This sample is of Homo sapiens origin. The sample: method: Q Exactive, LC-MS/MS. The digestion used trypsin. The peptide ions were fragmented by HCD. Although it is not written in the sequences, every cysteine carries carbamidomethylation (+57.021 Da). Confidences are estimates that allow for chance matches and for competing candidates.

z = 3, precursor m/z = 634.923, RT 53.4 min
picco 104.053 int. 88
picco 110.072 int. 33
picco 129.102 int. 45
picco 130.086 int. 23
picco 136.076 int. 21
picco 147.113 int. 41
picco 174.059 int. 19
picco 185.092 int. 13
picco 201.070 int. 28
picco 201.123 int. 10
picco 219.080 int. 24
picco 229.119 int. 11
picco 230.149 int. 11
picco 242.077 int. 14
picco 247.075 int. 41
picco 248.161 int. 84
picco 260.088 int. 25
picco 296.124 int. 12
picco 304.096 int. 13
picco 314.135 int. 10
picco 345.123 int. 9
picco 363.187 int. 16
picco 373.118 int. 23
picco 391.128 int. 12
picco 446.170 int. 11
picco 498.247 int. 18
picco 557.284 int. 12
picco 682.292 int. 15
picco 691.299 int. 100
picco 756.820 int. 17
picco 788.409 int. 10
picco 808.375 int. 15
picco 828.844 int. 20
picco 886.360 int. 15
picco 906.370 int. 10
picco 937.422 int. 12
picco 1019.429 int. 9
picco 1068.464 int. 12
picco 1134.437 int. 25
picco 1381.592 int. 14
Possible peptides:
- MDGSMPSEMESSRN(deam)DTK	near certain, 99%
PTMs: deamidation on N14; Calculated monoisotopic mass: 1901.7441 Da; Share of listed intensity explained: 76%; Bonds covered: 11 of 16; Order taken from the database: P6-E8, S11-N14
Ion assignments: y1 +K (147.113); y2 +T (248.161); y3 +D (363.187); y7 (808.375); y8 +E (937.422); y9 +M (1068.464); y12 +PSE (1381.592); y12²⁺ (691.299); y13²⁺ +M (756.820); y15²⁺ +GS (828.844); y16²⁺ +D (886.360); b2 +MD (247.075); b3 +G (304.096); b4 +S (391.128); y1-H2O (129.102); y1-NH3 (130.086); y2-H2O (230.149); y12-H2O²⁺ (682.292); b4-H2O (373.118); a2 (219.080); int. PS (185.092); int. DGS-H2O (242.077); int. DGS (260.088); int. PSE-H2O (296.124); int. PSE (314.135); immonium M (104.053)